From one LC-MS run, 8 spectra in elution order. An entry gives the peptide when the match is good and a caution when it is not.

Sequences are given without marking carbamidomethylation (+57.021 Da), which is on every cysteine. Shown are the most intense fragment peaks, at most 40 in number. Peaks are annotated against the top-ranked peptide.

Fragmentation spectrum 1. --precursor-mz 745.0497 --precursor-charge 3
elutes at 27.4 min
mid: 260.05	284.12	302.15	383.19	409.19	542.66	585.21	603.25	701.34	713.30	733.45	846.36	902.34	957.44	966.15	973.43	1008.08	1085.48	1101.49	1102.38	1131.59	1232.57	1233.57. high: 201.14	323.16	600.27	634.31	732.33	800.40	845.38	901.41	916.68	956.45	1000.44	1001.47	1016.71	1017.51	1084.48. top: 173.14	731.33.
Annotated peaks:
y3	409.19
y5	634.31
y6	731.33
y7	845.38
y8	973.43
y9	1101.49
y10	1232.57
y15^2	916.68
y16^2	966.15
y17^2	1016.71
b2	201.14
b3	302.15
b8	901.41
b9	1000.44
b10	1131.59
y6-H2O	713.30
y8-NH3	956.45
y9-NH3	1084.48
b3-H2O	284.12
b4-H2O	383.19
a2	173.14
y6 iso1	732.33
y7 iso1	846.36
b8 iso1	902.34
y8-NH3 iso1	957.44
b9 iso1	1001.47
y9-NH3 iso1	1085.48
y9 iso1	1102.38
y10 iso1	1233.57
Putative IDs:
1) TVTVKEDQVMQQNPPKFDK selected as M+1 (prob. 0.90)
Monoisotopic mass: 2231.1256 Da
Matched intensity: 82%
Bonds covered: 11 of 18
Protein match: Myosin-7 (MYH7, P12883)

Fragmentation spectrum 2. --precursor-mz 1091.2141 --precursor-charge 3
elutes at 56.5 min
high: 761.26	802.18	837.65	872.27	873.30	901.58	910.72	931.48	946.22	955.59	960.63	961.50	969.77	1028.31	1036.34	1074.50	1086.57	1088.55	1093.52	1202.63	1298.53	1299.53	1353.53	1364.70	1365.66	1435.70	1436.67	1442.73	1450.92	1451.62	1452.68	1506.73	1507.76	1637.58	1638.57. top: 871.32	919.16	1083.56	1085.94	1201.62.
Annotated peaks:
y9	960.63
y10	1088.55
y11	1201.62
y12	1364.70
y13	1435.70
y14	1506.73
y26^2	1365.66
y26^3	910.72
b7	871.32
b15	1637.58
b17^2	919.16
b19^2	1036.34
b12-NH3	1353.53
b13-H2O	1451.62
b9 or b20-H2O^2	1083.56
y21-NH3^2 or y21-H2O^2	1086.57
b7 iso1	872.27
y9 iso1	961.50
y11 iso1	1202.63
y13 iso1	1436.67
b13-H2O iso1	1452.68
Putative IDs:
1) QREEQAEPDGTEVAD[-18.0106]KAAYLQSLNSADLLK (prob. 0.20)
2) QREEQAEPDGT[-18.0106]EVADKAAYLQSLNSADLLK (prob. 0.10)
3) QREEQAEPD[-18.0106]GTEVADKAAYLQSLNSADLLK (prob. 0.05)
4) another sequence or form (prob. 0.65)

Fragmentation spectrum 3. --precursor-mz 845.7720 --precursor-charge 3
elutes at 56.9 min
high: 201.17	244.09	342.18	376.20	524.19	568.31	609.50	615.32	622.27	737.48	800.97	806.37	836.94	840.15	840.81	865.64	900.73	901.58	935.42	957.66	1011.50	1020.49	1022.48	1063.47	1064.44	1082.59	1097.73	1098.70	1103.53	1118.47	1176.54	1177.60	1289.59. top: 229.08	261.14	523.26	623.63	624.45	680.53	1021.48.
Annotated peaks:
y2	261.14
y3	376.20
y4	523.26
y5	622.27
y7	806.37
y8	935.42
y9	1063.47
y10	1176.54
y11	1289.59
y19^2	1097.73
b2	229.08
b3	342.18
b10	1118.47
b11^2	623.63
b12^2	680.53
b14^2	800.97
b15^2	865.64
b16^2	900.73
b17^2	957.66
y2-NH3	244.09
a2	201.17
y4 iso1	524.19
y9 iso1	1064.44
y10 iso1	1177.60
Putative IDs:
1) NNIDKLEGD[-18.0106]HQLIQEALVFDNK (prob. 0.55)
2) NNIDKLE[-18.0106]GDHQLIQEALVFDNK (prob. 0.20)
3) NNID[-18.0106]KLEGDHQLIQEALVFDNK (prob. 0.10)
4) another sequence or form (prob. 0.15)
Protein match: Alpha-actinin-2 (ACTN2, P35609)

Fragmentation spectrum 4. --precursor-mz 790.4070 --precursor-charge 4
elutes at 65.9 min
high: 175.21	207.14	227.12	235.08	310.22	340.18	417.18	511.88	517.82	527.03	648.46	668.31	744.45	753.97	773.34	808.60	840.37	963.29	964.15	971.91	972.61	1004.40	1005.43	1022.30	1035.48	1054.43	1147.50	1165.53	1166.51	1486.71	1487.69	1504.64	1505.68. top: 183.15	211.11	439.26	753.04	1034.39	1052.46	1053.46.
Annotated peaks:
y1	175.21
y5	668.31
y7	840.37
y9	1052.46
y9^2	527.03
y10	1165.53
y13	1504.64
y13^2	753.04
y14^2	808.60
y17^2	963.29
b2	235.08
b9	1022.30
b9^2	511.88
y10-H2O	1147.50
y13-H2O	1486.71
y13-NH3	1487.69
b4-H2O	417.18
b9-H2O	1004.40
a2	207.14
b9-H2O iso1	1005.43
y9 iso1	1053.46
y10 iso1	1166.51
Putative IDs:
1) YASICQQNGIVPIVE[-18.0106]PEILPDGDHDLKR (prob. 0.35)
2) another sequence or form (prob. 0.65)

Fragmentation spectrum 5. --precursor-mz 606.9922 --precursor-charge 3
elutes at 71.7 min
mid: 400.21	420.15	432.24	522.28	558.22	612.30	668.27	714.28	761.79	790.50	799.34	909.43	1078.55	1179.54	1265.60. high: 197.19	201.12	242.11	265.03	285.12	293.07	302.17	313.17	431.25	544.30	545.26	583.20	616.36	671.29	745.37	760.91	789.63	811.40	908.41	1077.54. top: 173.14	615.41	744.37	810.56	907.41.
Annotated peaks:
y2	302.17
y3	431.25
y4	544.30
y5	615.41
y6	744.37
y7	907.41
y9	1077.54
y11	1265.60
y15^2	789.63
b3	242.11
b10	799.34
b10^2	400.21
y2-NH3	285.12
y4 iso1	545.26
y5 iso1	616.36
y6 iso1	745.37
y7 iso1	908.41
y9 iso1	1078.55
Putative IDs:
1) AAVPSGASTGIYEALELR[+14.0157] (prob. 0.70)
2) AAVPSGASTGIYEALE[+14.0157]LR (prob. 0.15)

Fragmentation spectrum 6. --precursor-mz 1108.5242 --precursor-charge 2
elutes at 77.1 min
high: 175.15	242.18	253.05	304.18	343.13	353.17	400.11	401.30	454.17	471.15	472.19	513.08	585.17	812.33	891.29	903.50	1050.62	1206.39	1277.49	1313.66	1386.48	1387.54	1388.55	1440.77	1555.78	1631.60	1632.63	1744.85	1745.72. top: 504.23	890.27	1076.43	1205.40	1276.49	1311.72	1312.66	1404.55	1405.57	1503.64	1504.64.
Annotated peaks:
y1	175.15
y2	304.18
y4	504.23
y8	890.27
y10	1076.43
y11	1205.40
y12	1276.49
y13	1404.55
y14	1503.64
y15	1631.60
y16	1744.85
b3	343.13
b4	472.19
b5	585.17
b7	812.33
y13-H2O	1386.48
y13-NH3	1387.54
b4-H2O	454.17
y8 iso1	891.29
y11 iso1	1206.39
y12 iso1	1277.49
y13-NH3 iso1	1388.55
y13 iso1	1405.57
y14 iso1	1504.64
y15 iso1	1632.63
y16 iso1	1745.72
Putative IDs:
1) NDLQ[+0.9840]LQVQAEADSLADAEER (prob. 0.80)
2) NDLQLQ[+0.9840]VQAEADSLADAEER (prob. 0.05)
Protein match: Myosin-1 (MYH1, P12882)

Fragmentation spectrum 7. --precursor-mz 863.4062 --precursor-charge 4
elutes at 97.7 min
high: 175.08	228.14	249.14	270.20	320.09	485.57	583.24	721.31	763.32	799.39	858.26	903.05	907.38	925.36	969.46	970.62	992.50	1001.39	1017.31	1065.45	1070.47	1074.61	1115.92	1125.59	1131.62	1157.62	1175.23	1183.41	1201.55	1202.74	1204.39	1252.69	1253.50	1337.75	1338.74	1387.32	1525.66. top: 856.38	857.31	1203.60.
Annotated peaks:
y4^2	249.14
y5	583.24
y7	799.39
y8	856.38
y9	969.46
y10	1070.47
y11	1201.55
y19^2	1074.61
y22^2	1202.74
y23^2	1252.69
y25^2	1337.75
y26^2	1387.32
y26^3	925.36
b21^2	1125.59
b3-H2O	320.09
y1 or b2	175.08
b19^2 or y18^2	1017.31
Putative IDs:
1) SSYLNIVGLVGSIDNDFCGTDMTIGTDSALHR + a sodium ion in place of a proton (+21.982 Da) (site open) (prob. 0.40)
2) another sequence or form (prob. 0.60)

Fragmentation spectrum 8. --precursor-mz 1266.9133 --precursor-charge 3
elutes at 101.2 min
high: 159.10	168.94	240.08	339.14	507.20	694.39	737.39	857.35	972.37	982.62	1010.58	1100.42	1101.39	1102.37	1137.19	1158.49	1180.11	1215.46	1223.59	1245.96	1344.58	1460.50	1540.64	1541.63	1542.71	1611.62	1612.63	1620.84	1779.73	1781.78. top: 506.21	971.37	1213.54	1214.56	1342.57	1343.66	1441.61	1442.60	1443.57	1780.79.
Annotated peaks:
y4	506.21
y6	694.39
y7	857.35
y8	971.37
y9	1100.42
y10	1213.54
y11	1342.57
y12	1441.61
y13	1540.64
y16	1779.73
y31^3	1180.11
b11	1158.49
y14 or y29-NH3^2	1611.62
imm. W	159.10
y4 iso1	507.20
y8 iso1	972.37
y9 iso1	1101.39
y10 iso1	1214.56
y11 iso1	1343.66
y12 iso1	1442.60
y13 iso1	1541.63
Putative IDs:
1) GSDWLGDQDAIHYMTEQAPAAVVELENYGMPFSR selected as M+1 (prob. 0.55)
2) GSDWLGDQDAIHYMTEQ[+0.9840]APAAVVELENYGMPFSR (prob. 0.15)
3) GSDWLGDQDAIHYMTEQAPAAVVELEN[+0.9840]YGMPFSR (prob. 0.10)
4) GSDWLGDQ[+0.9840]DAIHYMTEQAPAAVVELENYGMPFSR (prob. 0.05)
5) another sequence or form (prob. 0.15)

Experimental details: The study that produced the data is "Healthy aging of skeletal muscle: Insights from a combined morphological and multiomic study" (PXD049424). The analysed material came from Homo sapiens. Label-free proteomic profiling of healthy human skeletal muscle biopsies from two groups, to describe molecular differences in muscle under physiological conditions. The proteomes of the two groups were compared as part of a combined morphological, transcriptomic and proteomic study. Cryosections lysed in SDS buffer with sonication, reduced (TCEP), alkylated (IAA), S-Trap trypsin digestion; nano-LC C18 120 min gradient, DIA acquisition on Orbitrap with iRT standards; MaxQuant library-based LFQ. Sample details: material: skeletal muscle biopsy; clinical group: healthy (no neuromuscular disorder); extract: whole tissue protein lysate, tryptic digest. Digestion was done with trypsin. Note that the data were acquired on Orbitrap Fusion Lumos with HCD fragmentation. Low-resolution MS/MS; allow 0.5 m/z on fragment masses.